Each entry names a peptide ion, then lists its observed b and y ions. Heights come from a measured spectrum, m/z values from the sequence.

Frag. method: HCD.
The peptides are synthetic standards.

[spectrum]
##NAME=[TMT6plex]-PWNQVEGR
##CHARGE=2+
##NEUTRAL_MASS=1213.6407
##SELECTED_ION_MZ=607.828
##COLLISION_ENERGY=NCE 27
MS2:
    175.119;20 <y1>
    232.140;100 <y2>
    361.183;5 <y3>
    460.251;3 <y4>
    513.302;8 <b2>
    588.310;5 <y5>
    627.345;7 <b3>
    702.353;10 <y6>
    755.404;22 <b4>
    854.472;22 <b5>
    888.432;9 <y7>
    983.515;66 <b6>
    1040.536;13 <b7>

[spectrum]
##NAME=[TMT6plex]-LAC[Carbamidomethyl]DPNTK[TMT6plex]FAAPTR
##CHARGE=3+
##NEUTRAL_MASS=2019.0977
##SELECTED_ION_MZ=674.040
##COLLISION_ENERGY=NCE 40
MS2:
    175.119;32 <y1>
    276.167;1 <y2>
    343.254;31 <b1>
    373.219;14 <y3>
    414.291;19 <b2>
    444.257;9 <y4>
    510.314;3 <y7++>
    515.294;10 <y5>
    560.837;5 <y8++>
    574.322;12 <b3>
    617.859;4 <y9++>
    662.362;13 <y6>
    666.385;96 <y10++>
    679.879;9 <b8++>
    689.349;100 <b4>
    723.899;1 <y11++>
    753.413;7 <b9++>
    788.932;9 <b10++>
    803.914;2 <y12++>
    824.450;5 <b11++>
    839.433;8 <y13++>
    900.445;4 <b6>
    923.500;3 <b13++>
    1001.492;3 <b7>
    1019.620;2 <y7>
    1120.668;3 <y8>
    1234.711;3 <y9>
    1331.763;10 <y10>
    1446.790;1 <y11>

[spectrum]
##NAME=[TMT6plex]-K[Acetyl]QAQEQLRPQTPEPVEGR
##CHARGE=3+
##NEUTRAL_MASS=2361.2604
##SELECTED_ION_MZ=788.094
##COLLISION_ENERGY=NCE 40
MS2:
    175.119;51 <y1>
    232.140;100 <y2>
    264.671;9 <b2++>
    300.189;8 <b3++>
    361.183;9 <y3>
    400.276;46 <b1>
    428.740;6 <b5++>
    528.334;48 <b2>
    557.304;74 <y5>
    599.371;37 <b3>
    627.362;8 <b8++>
    686.347;3 <y6>
    727.430;24 <b4>
    739.917;9 <b10++>
    753.905;4 <y13++>
    783.400;32 <y7>
    790.441;13 <b11++>
    856.473;22 <b5>
    884.447;6 <y8>
    903.489;15 <b13++>
    984.531;15 <b6>
    1097.615;6 <b7>
    1109.559;32 <y10>

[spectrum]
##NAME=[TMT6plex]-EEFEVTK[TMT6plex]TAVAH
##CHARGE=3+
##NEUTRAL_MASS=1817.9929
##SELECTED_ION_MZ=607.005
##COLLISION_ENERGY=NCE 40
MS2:
    156.077;100 <y1>
    227.114;25 <y2>
    326.182;4 <y3>
    359.213;9 <b1>
    488.255;12 <b2>
    635.324;12 <b3>
    661.374;16 <b7++>
    711.898;26 <b8++>
    747.416;53 <b9++>
    764.366;26 <b4>
    796.950;25 <b10++>
    832.469;11 <b11++>
    863.435;9 <b5>

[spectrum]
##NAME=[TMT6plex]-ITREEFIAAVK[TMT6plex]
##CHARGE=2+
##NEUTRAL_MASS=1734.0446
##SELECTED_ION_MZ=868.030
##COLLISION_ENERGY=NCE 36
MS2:
    343.254;18 <b1>
    376.276;100 <y1>
    444.302;4 <b2>
    475.344;24 <y2>
    546.381;21 <y3>
    559.824;4 <b7++>
    595.343;5 <b8++>
    600.403;8 <b3>
    617.418;22 <y4>
    630.861;13 <b9++>
    680.395;6 <b10++>
    696.906;5 <y10++>
    729.446;7 <b4>
    730.502;5 <y5>
    858.488;22 <b5>
    877.571;16 <y6>
    1006.613;8 <y7>
    1118.641;12 <b7>
    1135.656;6 <y8>
    1189.678;10 <b8>
    1260.715;20 <b9>
    1359.783;16 <b10>

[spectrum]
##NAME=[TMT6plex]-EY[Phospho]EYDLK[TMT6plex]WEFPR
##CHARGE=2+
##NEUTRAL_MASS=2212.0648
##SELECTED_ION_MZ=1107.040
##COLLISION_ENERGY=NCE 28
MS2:
    175.119;4 <y1>
    272.172;44 <y2>
    359.213;15 <b1>
    419.240;61 <y3>
    548.283;18 <y4>
    602.242;6 <b2>
    602.856;4 <y7++>
    731.285;15 <b3>
    734.362;28 <y5>
    894.348;8 <b4>
    897.923;4 <b9++>
    927.937;17 <y11++>
    971.457;9 <b10++>
    1009.375;100 <b5>
    1019.984;9 <b11++>
    1091.620;8 <y6>
    1122.459;6 <b6>
    1204.704;68 <y7>
    1319.731;6 <y8>
    1479.717;5 <b7>
    1482.794;6 <y9>